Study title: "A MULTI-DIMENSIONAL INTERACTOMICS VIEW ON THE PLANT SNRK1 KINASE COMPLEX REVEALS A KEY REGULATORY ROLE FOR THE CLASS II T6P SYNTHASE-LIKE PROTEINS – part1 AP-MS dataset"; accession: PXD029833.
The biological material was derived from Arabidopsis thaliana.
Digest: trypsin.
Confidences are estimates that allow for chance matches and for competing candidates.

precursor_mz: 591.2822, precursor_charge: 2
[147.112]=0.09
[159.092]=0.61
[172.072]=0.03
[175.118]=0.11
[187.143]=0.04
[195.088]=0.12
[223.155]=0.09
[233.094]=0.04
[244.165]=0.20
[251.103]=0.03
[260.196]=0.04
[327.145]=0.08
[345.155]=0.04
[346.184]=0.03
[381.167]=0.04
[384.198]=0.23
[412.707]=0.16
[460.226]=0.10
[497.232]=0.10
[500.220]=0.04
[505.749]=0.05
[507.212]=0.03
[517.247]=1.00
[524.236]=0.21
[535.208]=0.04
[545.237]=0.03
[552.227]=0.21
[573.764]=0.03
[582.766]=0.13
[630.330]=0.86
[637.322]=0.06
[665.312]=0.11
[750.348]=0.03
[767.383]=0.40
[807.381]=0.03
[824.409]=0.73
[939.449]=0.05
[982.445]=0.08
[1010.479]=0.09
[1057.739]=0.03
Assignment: GNWGHIGNNGR
Certainty: almost certain, 99%
Modified residues: none
Error: +1.1 ppm
Intensity explained: 86%
Observed mass: 1180.550 Da
Peak annotations: 159.092 = W immonium, 172.072 = b2, 175.118 = y1, 195.088 = int(GH), 346.184 = y3, 381.167 = int(WGH), 384.198 = y7^2, 412.707 = y8^2, 460.226 = y4, 497.232 = y9-17^2, 500.220 = y5-17, 505.749 = y9^2, 517.247 = y5, 524.236 = a5, 535.208 = b5-17, 552.227 = b5, 582.766 = precursor-17^2, 630.330 = y6, 637.322 = a6, 665.312 = b6, 767.383 = y7, 807.381 = y8-17, 824.409 = y8, 1010.479 = y9